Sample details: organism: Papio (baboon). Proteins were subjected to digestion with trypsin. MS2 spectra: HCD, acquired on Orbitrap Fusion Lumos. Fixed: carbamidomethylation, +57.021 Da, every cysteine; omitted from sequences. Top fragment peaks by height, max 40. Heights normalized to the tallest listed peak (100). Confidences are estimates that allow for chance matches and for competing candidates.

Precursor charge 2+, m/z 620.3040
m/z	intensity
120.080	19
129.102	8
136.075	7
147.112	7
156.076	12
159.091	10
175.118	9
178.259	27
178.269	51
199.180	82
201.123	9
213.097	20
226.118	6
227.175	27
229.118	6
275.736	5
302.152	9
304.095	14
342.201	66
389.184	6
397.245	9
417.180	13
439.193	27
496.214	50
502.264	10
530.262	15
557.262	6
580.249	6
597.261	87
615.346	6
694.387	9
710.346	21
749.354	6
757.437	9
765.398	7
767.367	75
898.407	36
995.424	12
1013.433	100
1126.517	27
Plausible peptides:
* ILDMGITGPEGH: very strong
PTMs: none
Calculated monoisotopic mass: 1238.5965 Da
Mass error: -2.5 ppm
Intensity explained: 77%
Bonds covered: 10 of 11
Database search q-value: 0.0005
Source protein: Dihydropyrimidinase-related protein 1 (CRMP1, A0A2I3MUP5)
Residues: 326-337
Precursor neutral mass: 1238.593 Da
Residues the ladder does not order: P9-E10
Assignments:
156.076,y_1+
199.180,a_2+
201.123,int(LD-CO)
213.097,y_2+
227.175,b_2+
229.118,int(LD)
302.152,int(MGI)
304.095,int(DMG)
342.201,b_3+
417.180,int(LDMG)
439.193,y_4+
496.214,y_5+
530.262,b_5+
597.261,y_6+
710.346,y_7+
749.354,y_8-H2O+
767.367,y_8+
898.407,y_9+
995.424,y_10-H2O+
1013.433,y_10+
1126.517,y_11+